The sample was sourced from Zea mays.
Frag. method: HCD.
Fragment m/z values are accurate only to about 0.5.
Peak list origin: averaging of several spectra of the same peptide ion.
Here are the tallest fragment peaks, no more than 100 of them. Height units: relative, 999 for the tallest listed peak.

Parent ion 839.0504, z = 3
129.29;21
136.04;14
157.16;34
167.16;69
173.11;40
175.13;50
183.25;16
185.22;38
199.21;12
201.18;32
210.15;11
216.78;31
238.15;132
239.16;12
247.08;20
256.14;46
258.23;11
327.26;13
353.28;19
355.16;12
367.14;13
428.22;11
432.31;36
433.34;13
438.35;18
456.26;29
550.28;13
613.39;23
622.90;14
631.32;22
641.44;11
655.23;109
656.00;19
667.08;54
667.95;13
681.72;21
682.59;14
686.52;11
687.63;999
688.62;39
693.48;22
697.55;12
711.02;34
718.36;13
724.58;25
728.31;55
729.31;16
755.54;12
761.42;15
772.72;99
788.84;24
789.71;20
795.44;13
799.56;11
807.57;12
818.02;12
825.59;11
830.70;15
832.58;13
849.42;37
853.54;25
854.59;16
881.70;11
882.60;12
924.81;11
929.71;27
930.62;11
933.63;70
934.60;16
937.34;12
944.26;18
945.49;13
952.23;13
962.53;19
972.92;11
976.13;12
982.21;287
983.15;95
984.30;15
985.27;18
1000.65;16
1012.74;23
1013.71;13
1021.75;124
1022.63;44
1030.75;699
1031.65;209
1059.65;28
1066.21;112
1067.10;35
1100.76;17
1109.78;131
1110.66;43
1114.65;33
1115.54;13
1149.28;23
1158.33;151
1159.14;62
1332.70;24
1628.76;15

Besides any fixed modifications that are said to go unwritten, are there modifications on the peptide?
Yes. On the peptide: carbamidomethylation on C8.

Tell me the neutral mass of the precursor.
Neutral mass: 2514.129 Da; formula: (m/z − 1.00728) × 3.

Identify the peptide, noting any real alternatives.
AEPSAPPC[Carbamidomethyl]EEDIQELASGSDTRR (secure)

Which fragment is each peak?
y18^3 = 687.63, y18^2 = 1030.75, y17^2 = 982.21, y21^2 = 1158.33, y20^2 = 1109.78, y18-18^2 = 1021.75, y19^2 = 1066.21, y17^3 = 655.23, y21^3 = 772.72, y16^2 = 933.63, y12^2 = 667.08, y1 = 175.13, a2 = 173.11, y8 = 849.42, y3 = 432.31, b2 = 201.18, y3^2 = 216.78, b5 = 456.26, y13^2 = 724.58, y15^2 = 853.54, y12 = 1332.70, y14^2 = 788.84, y3 iso1 = 433.34